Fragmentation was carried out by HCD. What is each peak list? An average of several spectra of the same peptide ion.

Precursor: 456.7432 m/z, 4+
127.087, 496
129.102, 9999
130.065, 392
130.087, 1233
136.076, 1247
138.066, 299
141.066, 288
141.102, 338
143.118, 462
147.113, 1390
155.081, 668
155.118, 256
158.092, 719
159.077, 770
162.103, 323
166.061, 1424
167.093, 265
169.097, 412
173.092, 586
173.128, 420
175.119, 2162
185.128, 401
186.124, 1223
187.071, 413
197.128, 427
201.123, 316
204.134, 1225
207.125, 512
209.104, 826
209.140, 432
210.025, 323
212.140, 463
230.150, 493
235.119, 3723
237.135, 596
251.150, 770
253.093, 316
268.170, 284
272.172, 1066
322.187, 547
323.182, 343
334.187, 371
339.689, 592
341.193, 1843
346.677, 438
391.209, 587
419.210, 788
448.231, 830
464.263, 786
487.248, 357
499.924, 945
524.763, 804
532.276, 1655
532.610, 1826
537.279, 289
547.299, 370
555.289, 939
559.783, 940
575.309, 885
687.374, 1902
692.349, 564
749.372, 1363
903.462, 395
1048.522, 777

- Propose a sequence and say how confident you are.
  1. TKPHVNVGT[Formyl]IGHVDHGK | very strong

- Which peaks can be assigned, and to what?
  147.113 (y(1)), 204.134 (y(2)), 341.193 (y(3)), 555.289 (y(5)), 692.349 (y(6)), 346.677 (y(6)^2+), 749.372 (y(7)), 1048.522 (y(10)), 524.763 (y(10)^2+), 499.924 (y(14)^3+), 532.276 (y(15)^3+), 230.150 (b(2)), 464.263 (b(4)), 129.102 (y(1)-18), 130.087 (y(1)-17), 186.124 (y(2)-18), 323.182 (y(3)-18), 537.279 (y(5)-18), 487.248 (y(9)-18^2+), 212.140 (b(2)-18), 334.187 (int. PHV), 448.231 (int. PHVN), 547.299 (int. PHVNV), 532.610 (y(15)^3+ isotope)

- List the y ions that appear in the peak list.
  y1, y2, y3, y5, y6, y7, y10, y14 and y15.

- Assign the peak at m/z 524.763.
  m/z 524.763, ion y(10)^2+, the last 10 residues (GTIGHVDHGK), charge 2+.

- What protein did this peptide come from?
  Elongation factor Tu 2 (tufB, P0CE48), residues 9 to 25; the same sequence is also encoded elsewhere (other genes: 1).

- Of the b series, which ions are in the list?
  b2 and b4.